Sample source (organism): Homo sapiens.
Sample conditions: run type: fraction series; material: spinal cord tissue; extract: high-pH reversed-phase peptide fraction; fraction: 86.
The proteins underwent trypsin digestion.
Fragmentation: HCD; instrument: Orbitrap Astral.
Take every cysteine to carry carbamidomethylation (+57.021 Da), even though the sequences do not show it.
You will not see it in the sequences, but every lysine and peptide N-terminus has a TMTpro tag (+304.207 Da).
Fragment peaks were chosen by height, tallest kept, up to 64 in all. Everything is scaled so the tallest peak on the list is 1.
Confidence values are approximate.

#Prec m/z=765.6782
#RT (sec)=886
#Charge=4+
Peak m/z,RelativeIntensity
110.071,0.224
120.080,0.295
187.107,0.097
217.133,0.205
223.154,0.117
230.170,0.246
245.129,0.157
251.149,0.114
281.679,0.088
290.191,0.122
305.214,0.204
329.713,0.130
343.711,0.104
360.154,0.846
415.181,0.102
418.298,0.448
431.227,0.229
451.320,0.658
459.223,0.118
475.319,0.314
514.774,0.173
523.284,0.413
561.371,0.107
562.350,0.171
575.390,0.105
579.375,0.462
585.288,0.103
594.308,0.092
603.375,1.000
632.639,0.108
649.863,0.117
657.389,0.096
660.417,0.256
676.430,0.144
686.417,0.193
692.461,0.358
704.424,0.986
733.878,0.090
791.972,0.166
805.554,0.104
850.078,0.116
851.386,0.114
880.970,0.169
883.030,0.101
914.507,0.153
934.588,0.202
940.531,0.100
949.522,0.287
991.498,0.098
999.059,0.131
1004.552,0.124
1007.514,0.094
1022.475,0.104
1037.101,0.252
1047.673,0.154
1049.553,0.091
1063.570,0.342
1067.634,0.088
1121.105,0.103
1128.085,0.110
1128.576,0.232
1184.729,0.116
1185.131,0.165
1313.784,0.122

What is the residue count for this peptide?
A total of 22 residues.

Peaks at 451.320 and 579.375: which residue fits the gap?
Peak-to-peak difference 128.055; matches glutamine (Q), residue mass 128.059.

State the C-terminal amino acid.
Lysine (K)

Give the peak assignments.
y1	451.320
y2	579.375
y2 2+	290.191
y3	692.461
y4	805.554
y5	934.588
y6	1047.673
y7	1184.729
y8	1313.784
y8 2+	657.389
y11 2+	791.972
y14 2+	949.522
y15 2+	999.059
b1	418.298
b2	475.319
b3	603.375
b4	704.424
b7	1063.570
b18 2+	1128.085
y2-NH3	562.350
y2-NH3 2+	281.679
y14-H2O 2+	940.531
y17-H2O 2+	1121.105
b4-H2O	686.417
a3	575.390
a4	676.430
int. PF-CO	217.133
int. HL-CO	223.154
int. PF	245.129
int. HL	251.149
int. PFD	360.154
int. VADE	415.181
int. PFDV	459.223
imm. H	110.071
imm. F	120.080
cleaved tag	305.214

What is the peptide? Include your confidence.
LGQTPFDVADEGLVEHLELLQK
How sure: 0.99